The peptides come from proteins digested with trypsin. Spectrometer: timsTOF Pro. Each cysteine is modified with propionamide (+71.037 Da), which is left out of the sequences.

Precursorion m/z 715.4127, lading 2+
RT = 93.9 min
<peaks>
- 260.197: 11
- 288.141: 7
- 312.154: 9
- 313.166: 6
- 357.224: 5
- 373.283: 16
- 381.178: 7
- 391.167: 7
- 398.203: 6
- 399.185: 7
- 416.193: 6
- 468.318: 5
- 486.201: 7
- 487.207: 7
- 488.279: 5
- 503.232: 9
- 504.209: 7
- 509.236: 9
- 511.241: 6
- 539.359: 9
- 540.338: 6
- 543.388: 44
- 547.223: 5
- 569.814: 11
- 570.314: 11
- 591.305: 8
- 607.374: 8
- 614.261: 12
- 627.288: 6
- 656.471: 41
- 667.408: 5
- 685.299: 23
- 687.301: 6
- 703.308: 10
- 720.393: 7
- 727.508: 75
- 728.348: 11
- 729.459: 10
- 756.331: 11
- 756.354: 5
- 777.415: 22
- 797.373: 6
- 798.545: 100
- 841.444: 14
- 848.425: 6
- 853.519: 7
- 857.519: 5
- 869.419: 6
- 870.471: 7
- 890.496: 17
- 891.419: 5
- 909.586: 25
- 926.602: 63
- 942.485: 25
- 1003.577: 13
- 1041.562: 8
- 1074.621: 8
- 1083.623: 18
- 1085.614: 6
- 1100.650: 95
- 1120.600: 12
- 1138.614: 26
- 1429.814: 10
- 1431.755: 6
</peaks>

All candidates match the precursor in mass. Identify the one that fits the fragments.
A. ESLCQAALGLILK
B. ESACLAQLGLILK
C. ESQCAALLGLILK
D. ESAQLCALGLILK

A, which is ESLCQAALGLILK.

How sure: 99%
Fragment matches: [(260.197, "y2"), (312.154, "b3-H2O"), (373.283, "y3"), (416.193, "LCQ internal"), (486.201, "b4-H2O"), (503.232, "SLCQ internal"), (504.209, "b4"), (543.388, "y5"), (607.374, "y11++"), (614.261, "b5-H2O"), (656.471, "y6"), (685.299, "b6-H2O"), (703.308, "b6"), (727.508, "y7"), (756.331, "b7-H2O"), (798.545, "y8"), (869.419, "b8-H2O"), (909.586, "y9-NH3"), (926.602, "y9"), (1083.623, "y10-NH3"), (1100.650, "y10"), (1429.814, "parent")]